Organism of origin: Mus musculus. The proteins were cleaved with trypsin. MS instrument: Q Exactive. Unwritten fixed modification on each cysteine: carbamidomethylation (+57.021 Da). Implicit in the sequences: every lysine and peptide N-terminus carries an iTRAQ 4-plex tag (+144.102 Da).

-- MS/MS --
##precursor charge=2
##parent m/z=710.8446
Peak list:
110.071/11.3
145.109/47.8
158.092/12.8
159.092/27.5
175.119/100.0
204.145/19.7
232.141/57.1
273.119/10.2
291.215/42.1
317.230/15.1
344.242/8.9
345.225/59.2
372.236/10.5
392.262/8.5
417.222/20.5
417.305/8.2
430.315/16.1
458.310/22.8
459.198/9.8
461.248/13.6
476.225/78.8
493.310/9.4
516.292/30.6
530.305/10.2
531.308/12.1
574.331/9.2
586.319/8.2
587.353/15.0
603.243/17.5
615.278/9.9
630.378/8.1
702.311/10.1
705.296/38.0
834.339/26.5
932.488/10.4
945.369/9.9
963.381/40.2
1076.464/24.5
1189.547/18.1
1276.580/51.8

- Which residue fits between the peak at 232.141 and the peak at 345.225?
  The distance between the peaks is 113.084, which fits the residue mass of leucine or isoleucine (L/I), 113.084.

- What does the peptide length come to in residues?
  11 residues long.

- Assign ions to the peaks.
  175.119  y_1
476.225  y_3
705.296  y_6
834.339  y_7
963.381  y_8
1076.464  y_9
1189.547  y_10
232.141  b_1
345.225  b_2
458.310  b_3
587.353  b_4
158.092  y_1-NH3
273.119  y_2-NH3
459.198  y_3-NH3
945.369  y_8-H2O
204.145  a_1
317.230  a_2
430.315  a_3
159.092  immonium W
145.109  intact tag

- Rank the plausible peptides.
  SLIEEGGDWDR
Confidence in the match: 99%

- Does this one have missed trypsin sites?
  No, none.

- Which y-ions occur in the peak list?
  y1, y3, y6, y7, y8, y9 and y10.

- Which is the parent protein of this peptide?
  26S proteasome non-ATPase regulatory subunit 6 (Psmd6, Q99JI4), residues 166 to 176.

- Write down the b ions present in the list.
  b1, b2, b3 and b4.